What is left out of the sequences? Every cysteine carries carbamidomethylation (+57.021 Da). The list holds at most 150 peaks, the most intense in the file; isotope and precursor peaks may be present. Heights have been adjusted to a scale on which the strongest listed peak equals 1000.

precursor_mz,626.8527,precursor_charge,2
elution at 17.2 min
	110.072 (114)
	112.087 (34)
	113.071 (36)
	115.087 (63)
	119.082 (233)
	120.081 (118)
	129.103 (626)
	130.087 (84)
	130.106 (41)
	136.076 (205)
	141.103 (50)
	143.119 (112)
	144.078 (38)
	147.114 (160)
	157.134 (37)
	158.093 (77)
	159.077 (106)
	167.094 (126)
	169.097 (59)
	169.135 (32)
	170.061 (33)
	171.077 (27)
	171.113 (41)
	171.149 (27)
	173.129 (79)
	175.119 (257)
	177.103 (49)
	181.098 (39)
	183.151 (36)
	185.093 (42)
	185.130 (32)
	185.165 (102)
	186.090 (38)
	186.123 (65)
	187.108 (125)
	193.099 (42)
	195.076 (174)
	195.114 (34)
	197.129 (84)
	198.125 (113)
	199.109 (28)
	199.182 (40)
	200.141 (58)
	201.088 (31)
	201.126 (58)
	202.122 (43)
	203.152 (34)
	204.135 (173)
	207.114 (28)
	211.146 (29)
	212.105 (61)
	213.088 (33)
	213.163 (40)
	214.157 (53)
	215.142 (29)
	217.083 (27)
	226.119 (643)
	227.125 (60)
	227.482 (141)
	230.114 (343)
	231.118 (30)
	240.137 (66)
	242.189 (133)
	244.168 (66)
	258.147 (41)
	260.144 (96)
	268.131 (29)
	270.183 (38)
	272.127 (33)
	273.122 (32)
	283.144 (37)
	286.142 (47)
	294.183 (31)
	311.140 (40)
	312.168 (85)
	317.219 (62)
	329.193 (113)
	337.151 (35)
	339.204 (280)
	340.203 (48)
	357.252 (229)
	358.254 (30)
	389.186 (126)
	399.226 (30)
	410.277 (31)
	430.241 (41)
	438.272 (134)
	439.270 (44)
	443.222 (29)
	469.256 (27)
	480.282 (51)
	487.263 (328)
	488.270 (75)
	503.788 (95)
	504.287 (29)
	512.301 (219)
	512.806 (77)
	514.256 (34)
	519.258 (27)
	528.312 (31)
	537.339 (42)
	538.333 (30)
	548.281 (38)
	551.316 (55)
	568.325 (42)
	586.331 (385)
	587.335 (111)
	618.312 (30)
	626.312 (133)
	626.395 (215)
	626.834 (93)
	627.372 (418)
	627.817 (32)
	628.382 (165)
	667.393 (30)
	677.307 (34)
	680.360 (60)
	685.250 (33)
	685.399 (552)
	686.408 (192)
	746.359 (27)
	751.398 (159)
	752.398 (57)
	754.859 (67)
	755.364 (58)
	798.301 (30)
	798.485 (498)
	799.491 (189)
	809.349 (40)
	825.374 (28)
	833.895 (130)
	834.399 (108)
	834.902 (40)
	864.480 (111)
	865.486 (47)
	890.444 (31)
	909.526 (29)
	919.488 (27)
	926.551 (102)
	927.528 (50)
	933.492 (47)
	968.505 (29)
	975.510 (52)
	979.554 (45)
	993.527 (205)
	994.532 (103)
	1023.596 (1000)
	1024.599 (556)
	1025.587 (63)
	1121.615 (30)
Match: TQPQIVVGTPGR [almost certain]
Modified residues: none; Formula: C54H93N17O17; Precursor mass error: -2.1 ppm; Explained intensity: 39%; Bonds covered: 9 of 11; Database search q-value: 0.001; Observed mass: 1251.691 Da; Order not fixed by the main ion series: T1-Q2, P10-G11
Marked peaks: Imm-R-NH3 = 112.087, y1-NH3+ = 158.093, y1+ = 175.119, b2-H2O+ = 212.105, b2-NH3+ = 213.088, b2+ = 230.114, b2+ isotope = 231.118, internal VGT = 258.147, y3-NH3+ = 312.168, y3+ = 329.193, internal PQI = 339.204, y4+ = 430.241, internal PQIV = 438.272, y5-H2O+ = 469.256, y5+ = 487.263, y5+ isotope = 488.270, y10-NH3++ = 503.788, y10-NH3++ isotope = 504.287, y10++ = 512.301, y10++ isotope = 512.806, internal PQIVV = 537.339, y6-H2O+ = 568.325, y6+ = 586.331, y6+ isotope = 587.335, y7-H2O+ = 667.393, y7+ = 685.399, y7+ isotope = 686.408, y8+ = 798.485, y8+ isotope = 799.491, y9+ = 926.551, y10+ = 1023.596, y10+ isotope = 1024.599

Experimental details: Proteins were subjected to digestion with trypsin. Fragment spectra were generated by HCD and measured on Q Exactive HF.